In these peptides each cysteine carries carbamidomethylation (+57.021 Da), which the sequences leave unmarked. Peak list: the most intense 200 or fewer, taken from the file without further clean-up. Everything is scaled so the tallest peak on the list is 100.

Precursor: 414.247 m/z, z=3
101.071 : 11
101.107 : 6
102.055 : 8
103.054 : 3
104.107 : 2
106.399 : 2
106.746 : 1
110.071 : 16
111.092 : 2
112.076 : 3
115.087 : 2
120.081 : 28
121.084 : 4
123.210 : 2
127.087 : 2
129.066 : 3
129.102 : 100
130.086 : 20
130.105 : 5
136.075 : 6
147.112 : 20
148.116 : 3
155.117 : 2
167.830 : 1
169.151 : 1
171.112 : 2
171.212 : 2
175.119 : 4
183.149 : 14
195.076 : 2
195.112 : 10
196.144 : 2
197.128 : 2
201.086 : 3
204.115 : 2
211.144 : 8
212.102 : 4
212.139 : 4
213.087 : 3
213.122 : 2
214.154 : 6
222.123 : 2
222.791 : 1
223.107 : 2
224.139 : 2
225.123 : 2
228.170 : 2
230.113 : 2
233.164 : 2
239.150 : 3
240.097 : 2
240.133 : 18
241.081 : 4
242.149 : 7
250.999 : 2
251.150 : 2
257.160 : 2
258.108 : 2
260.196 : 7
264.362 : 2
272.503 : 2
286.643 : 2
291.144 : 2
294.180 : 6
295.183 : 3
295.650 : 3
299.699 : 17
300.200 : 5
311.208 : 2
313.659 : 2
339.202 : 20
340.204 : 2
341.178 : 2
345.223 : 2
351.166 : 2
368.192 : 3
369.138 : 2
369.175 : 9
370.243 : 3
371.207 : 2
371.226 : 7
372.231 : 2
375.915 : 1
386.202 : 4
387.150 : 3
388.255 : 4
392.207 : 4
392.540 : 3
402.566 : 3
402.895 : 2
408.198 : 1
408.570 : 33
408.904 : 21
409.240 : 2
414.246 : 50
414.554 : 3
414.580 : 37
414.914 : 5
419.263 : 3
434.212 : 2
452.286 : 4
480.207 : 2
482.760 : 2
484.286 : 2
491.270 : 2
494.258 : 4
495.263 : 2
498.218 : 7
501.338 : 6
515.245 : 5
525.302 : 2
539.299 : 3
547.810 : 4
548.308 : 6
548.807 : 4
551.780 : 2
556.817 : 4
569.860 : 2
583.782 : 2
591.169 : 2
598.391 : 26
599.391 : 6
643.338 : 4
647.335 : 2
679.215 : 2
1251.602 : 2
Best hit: KQEEKPLQIK - 99%
Mods: none; Molecular formula: C55H97N15O17; Calculated monoisotopic mass: 1239.7187 Da; Bonds covered: 9 of 9; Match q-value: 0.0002; Source protein: Hypoxia up-regulated protein 1 (Bm5992, A0A0H5SB56); Protein positions: 705-714; Measured neutral mass: 1239.719 Da
Fragment matches: 147.112 = y1; 260.196 = y2; 388.255 = y3; 501.338 = y4; 598.391 = y5; 299.699 = y5 2+; 556.817 = y9 2+; 257.160 = b2; 386.202 = b3; 515.245 = b4; 643.338 = b5; 491.270 = b8 2+; 547.810 = b9 2+; 129.102 = y1-H2O; 130.086 = y1-NH3; 370.243 = y3-H2O; 371.226 = y3-NH3; 419.263 = y7-H2O 2+; 548.308 = y9-NH3 2+; 239.150 = b2-H2O; 240.133 = b2-NH3; 120.081 = b2-H2O 2+; 368.192 = b3-H2O; 369.175 = b3-NH3; 498.218 = b4-NH3; 313.659 = b5-NH3 2+; 482.760 = b8-NH3 2+; 539.299 = b9-NH3 2+; 101.107 = a1; 408.570 = precursor-NH3 3+; 414.246 = precursor 3+; 183.149 = int PL-CO; 211.144 = int PL; 214.154 = int LQ-CO; 230.113 = int QE-CO; 240.097 = int QE-H2O; 242.149 = int LQ; 258.108 = int QE; 339.202 = int PLQ; 369.138 = int QEE-H2O; 387.150 = int QEE; 452.286 = int PLQI; 101.071 = imm Q; 102.055 = imm E; 130.105 = y1-H2O M+1; 148.116 = y1 M+1; 300.200 = y5 2+ M+1; 340.204 = int PLQ M+1; 372.231 = y3-NH3 M+1; 408.904 = precursor-NH3 3+ M+1; 409.240 = precursor-NH3 3+ M+2; 414.580 = precursor 3+ M+1; 414.914 = precursor 3+ M+2; 548.807 = y9-NH3 2+ M+1; 599.391 = y5 M+1

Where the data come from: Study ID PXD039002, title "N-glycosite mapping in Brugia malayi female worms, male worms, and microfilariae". Origin (species): Brugia malayi. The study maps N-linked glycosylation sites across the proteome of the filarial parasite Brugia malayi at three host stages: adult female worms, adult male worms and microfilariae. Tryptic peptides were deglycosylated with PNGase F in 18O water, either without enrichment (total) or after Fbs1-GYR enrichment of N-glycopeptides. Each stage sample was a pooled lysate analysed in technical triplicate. Recorded for this sample: material: whole worms; time: adult male; treatment: PNGase F deglycosylation in 18O water; extract: total tryptic peptides (no enrichment). The peptides result from digestion with trypsin. Acquired on Q Exactive.